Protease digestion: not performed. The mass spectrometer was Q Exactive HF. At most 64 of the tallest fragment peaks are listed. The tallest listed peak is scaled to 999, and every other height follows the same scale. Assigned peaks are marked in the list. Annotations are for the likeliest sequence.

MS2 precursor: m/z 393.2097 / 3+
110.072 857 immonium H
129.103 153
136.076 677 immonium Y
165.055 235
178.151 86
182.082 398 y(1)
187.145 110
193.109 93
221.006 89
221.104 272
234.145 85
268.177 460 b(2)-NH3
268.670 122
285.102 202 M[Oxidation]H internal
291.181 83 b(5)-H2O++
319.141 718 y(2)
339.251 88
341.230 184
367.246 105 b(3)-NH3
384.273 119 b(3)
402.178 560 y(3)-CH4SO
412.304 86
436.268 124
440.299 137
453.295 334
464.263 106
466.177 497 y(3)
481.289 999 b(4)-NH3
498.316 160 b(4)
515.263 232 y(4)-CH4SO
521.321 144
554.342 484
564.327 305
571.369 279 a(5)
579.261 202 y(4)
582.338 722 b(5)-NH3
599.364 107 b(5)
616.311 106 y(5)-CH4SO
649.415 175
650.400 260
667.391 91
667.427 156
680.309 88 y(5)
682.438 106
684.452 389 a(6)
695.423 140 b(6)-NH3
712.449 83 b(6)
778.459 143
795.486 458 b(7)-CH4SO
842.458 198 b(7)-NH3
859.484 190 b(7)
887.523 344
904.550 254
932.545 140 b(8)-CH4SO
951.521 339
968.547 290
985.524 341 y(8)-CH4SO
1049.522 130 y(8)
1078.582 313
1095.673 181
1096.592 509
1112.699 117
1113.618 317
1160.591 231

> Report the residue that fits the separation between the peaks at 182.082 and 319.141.
The observed gap, 137.059, agrees with the residue mass of histidine (H), 137.059.

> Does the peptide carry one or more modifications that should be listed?
Yes, modified as follows: oxidation on M7.

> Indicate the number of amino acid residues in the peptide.
9 residues.

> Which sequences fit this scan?
KRVNTLM[Oxidation]HY
Confidence in the match: confident, 99%
Lower-ranked matches: none close
Probable second peptide in the scan: RLAVNKM[Oxidation]ISK (3+), giving y(2) at 234.15; b(3) at 341.23; b(4) at 440.30; b(5) at 554.34; b(6) at 682.44